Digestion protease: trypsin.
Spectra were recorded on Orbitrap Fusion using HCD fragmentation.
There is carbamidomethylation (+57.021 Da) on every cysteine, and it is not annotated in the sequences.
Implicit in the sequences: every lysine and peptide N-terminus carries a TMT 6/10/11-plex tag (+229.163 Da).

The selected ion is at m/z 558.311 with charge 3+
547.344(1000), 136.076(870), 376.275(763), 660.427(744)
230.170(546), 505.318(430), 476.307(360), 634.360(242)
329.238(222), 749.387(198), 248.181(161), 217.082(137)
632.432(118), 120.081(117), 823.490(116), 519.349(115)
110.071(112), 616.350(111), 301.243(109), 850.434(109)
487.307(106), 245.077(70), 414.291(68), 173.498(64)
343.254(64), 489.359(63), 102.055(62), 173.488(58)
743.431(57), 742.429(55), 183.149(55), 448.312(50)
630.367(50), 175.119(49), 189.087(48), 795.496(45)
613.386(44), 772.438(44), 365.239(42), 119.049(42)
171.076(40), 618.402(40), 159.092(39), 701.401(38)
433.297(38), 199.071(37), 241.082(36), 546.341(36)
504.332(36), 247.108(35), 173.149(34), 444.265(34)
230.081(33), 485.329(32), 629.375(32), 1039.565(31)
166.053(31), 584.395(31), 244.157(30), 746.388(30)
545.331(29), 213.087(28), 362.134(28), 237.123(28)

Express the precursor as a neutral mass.
That works out to 1671.911 Da: (m/z − 1.00728) × 3.

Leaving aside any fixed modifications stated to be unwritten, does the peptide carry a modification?
No, there is none to report.

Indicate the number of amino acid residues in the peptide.
10 amino acid residues.

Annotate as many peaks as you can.
376.275 y1 +K, 505.318 y2 +E, 634.360 y3 +E, 749.387 y4 +D, 850.434 y5 +T, 329.238 b1 +V, 476.307 b2 +F, 547.344 b3 +A, 660.427 b4 +L, 823.490 b5 +Y, 1039.565 b7 +TD, 487.307 y2-H2O, 244.157 y2-H2O^2, 616.350 y3-H2O, 301.243 a1, 448.312 a2, 519.349 a3, 632.432 a4, 795.496 a5, 189.087 internal-TD-CO, 199.071 internal-TD-H2O, 217.082 internal-TD, 245.077 internal-DE, 102.055 imm(E), 120.081 imm(F), 136.076 imm(Y), 230.170 intact tag

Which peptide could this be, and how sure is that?
VFALYTDEEK
Confidence: 99%

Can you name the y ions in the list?
y1, y2, y3, y4 and y5.

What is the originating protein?
Nidogen-2 (NID2, A0A8D1KR58), residues 746 to 755; the same sequence is also encoded elsewhere (other genes: 2).

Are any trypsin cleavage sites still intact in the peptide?
No, none.